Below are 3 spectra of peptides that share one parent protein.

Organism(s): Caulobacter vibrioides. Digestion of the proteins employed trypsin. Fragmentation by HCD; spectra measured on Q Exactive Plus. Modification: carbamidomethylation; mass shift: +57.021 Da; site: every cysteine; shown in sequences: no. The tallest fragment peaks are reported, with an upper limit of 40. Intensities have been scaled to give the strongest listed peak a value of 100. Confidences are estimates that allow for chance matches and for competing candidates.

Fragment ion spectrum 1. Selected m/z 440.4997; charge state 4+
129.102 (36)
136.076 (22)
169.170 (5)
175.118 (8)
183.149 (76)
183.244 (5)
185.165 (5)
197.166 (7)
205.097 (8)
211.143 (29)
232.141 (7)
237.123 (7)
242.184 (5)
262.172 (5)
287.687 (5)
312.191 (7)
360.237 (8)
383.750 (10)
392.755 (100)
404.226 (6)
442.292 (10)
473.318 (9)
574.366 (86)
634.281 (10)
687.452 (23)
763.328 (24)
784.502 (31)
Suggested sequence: AGKFDDEIVPITIKGR
Chance of being right: 0.99
Fragment matches: y1 at 175.118, internal PI-CO at 183.149, internal PI at 211.143, y2 at 232.141, internal IK at 242.184, y7 3+ at 262.172, y5 2+ at 287.687, internal PIT at 312.191, y3 at 360.237, y7-H2O 2+ at 383.750, y7 2+ at 392.755, b4 at 404.226, y8 2+ at 442.292, y4 at 473.318, y5 at 574.366, b6 at 634.281, y6 at 687.452, b7 at 763.328, y7 at 784.502

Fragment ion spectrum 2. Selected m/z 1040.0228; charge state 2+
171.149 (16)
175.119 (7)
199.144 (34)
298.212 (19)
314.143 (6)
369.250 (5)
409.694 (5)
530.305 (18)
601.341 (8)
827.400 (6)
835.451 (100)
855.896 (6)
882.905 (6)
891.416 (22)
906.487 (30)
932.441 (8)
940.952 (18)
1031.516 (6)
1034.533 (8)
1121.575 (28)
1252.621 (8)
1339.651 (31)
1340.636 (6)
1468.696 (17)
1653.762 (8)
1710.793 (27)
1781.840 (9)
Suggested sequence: VVVAGGQESMSQAPHAQNLR
Chance of being right: 0.99
Fragment matches: a2 at 171.149, y1 at 175.119, b2 at 199.144, b3 at 298.212, internal AQN at 314.143, b4 at 369.250, y4 at 530.305, y5 at 601.341, y15 2+ at 827.400, y7 at 835.451, y16 2+ at 855.896, y17-NH3 2+ at 882.905, y17 2+ at 891.416, y8 at 906.487, y18-NH3 2+ at 932.441, y18 2+ at 940.952, prec-NH3 2+ at 1031.516, y9 at 1034.533, y10 at 1121.575, y11 at 1252.621, y12 at 1339.651, y13 at 1468.696, y15 at 1653.762, y16 at 1710.793, y17 at 1781.840

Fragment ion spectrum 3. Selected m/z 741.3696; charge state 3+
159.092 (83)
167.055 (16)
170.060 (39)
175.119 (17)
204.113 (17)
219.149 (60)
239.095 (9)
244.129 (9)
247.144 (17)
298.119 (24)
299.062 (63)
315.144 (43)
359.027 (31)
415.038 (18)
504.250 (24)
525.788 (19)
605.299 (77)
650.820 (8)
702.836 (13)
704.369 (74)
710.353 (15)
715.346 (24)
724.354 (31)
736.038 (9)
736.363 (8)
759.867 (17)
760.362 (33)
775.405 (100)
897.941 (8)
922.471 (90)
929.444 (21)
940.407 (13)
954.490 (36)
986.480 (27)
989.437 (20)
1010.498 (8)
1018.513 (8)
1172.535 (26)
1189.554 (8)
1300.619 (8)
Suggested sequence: WQITREDQDKFAVTSQNR
Chance of being right: 0.99
Fragment matches: imm(W) at 159.092, y1 at 175.119, internal DK at 244.129, b2-NH3 at 298.119, b2 at 315.144, y4 at 504.250, y9 2+ at 525.788, y5 at 605.299, b10 2+ at 650.820, y6 at 704.369, b11-H2O 2+ at 715.346, b11 2+ at 724.354, b12 2+ at 759.867, y13-H2O 2+ at 760.362, y7 at 775.405, y15 2+ at 897.941, y8 at 922.471, b7 at 929.444, y16 2+ at 954.490, y17 2+ at 1018.513, b9 at 1172.535, b10 at 1300.619

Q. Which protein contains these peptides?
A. Acetyl-CoA acetyltransferase (CCNA_00544, A0A0H3C5Q0).

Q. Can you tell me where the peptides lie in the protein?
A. VVVAGGQESMSQAPHAQNLR (109-128), WQITREDQDKFAVTSQNR (167-184), AGKFDDEIVPITIKGR (191-206).

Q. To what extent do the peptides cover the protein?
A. They account for 54 of the protein's 391 residues (14%).